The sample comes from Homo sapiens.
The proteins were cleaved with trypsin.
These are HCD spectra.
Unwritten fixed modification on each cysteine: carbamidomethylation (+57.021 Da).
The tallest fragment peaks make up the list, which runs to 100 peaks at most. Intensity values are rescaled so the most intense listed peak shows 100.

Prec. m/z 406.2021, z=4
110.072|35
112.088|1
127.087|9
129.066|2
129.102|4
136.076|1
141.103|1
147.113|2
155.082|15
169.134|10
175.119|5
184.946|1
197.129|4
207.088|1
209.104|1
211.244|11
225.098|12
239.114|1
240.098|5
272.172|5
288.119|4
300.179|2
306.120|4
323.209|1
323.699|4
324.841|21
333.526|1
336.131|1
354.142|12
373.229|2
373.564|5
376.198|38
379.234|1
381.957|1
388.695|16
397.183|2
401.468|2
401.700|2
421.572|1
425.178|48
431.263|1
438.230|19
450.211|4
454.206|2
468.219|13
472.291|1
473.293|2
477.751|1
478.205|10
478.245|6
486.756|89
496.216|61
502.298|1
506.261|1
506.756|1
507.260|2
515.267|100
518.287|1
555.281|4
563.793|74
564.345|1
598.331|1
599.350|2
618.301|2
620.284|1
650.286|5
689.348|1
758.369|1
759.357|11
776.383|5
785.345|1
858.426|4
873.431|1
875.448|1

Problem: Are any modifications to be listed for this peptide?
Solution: Nope.

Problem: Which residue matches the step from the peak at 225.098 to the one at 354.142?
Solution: Difference 129.044, in line with glutamate (E) (residue mass 129.043).

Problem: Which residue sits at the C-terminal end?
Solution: R, that is, arginine.

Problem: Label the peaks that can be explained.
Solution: 175.119 [y1 +R], 272.172 [y2 +P], 689.348 [y5 +CTR], 776.383 [y6 +S], 388.695 [y6(2+)], 875.448 [y7 +V], 438.230 [y7(2+)], 486.756 [y8(2+) +P], 324.841 [y8(3+)], 515.267 [y9(2+) +G], 563.793 [y10(2+) +P], 376.198 [y10(3+)], 225.098 [b2 +HS], 354.142 [b3 +E], 425.178 [b4 +A], 496.216 [b5 +A], 650.286 [b7 +PG], 758.369 [y6-H2O], 759.357 [y6-NH3], 858.426 [y7-NH3], 477.751 [y8-H2O(2+)], 478.245 [y8-NH3(2+)], 506.261 [y9-H2O(2+)], 506.756 [y9-NH3(2+)], 555.281 [y10-NH3(2+)], 207.088 [b2-H2O], 336.131 [b3-H2O], 478.205 [b5-H2O], 397.183 [a4], 468.219 [a5], 401.700 [prec-H2O(4+)], 127.087 [int PG-CO], 155.082 [int PG], 169.134 [int PV-CO], 197.129 [int PV], 288.119 [int SEA], 110.072 [Imm-H], 112.088 [Imm-R-NH3], 507.260 [y9-NH3(2+) iso1]

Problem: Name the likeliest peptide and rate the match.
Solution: HSEAAPGPVSCTRPR
Confidence in the match: 0.99
Close rivals: none close

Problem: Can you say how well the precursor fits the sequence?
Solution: A theoretical m/z of 406.2020 puts the error at +0.1 ppm.

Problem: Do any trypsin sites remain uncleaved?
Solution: None present.

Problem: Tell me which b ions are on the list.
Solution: b2, b3, b4, b5 and b7.

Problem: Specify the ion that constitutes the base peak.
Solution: The peak at m/z 515.267 is the ion y9(2+), which here means the last 9 residues (GPVSCTRPR), charge 2+.